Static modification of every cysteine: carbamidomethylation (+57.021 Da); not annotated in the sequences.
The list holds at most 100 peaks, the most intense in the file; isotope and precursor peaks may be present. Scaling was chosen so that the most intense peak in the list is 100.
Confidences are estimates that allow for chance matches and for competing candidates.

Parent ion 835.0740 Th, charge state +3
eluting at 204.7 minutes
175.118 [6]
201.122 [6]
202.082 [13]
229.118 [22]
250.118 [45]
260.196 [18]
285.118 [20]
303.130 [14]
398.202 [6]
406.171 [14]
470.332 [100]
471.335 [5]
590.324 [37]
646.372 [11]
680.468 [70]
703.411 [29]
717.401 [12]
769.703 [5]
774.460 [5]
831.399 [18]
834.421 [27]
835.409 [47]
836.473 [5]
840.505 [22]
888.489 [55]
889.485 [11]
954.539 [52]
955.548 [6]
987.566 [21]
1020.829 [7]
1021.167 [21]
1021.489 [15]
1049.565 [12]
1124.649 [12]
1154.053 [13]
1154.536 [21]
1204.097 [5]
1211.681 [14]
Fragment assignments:
- y2, 260.196
- y4, 470.332
- y6, 680.468
- y7, 840.505
- y8, 954.539
- y10, 1124.649
- y11, 1211.681
- b2, 202.082
- b3, 303.130
- b3-H2O, 285.118
- b4-H2O, 398.202
- int(LD-CO), 201.122
- int(LD), 229.118
- y4 M+1, 471.335
- y8 M+1, 955.548
Candidates:
1. SNTLTCDAELDASGLNCPLPLLK at M+1 0.80
2. SDTLTCDAELDASGLNCPLPLLK 0.10
Different peptides fit this precursor.
Neutral mass: 2502.200 Da (M+1 peak)

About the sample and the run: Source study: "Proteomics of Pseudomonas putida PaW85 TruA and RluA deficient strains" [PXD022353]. Organism: Pseudomonas putida KT2440. Sample conditions: strain: PaW85 (KT2440 isogenic); material: whole cells; genotype: truA deletion; medium: M9 glucose + casamino acids; time: mid-log phase. Enzyme: trypsin. Recorded on LTQ Orbitrap XL.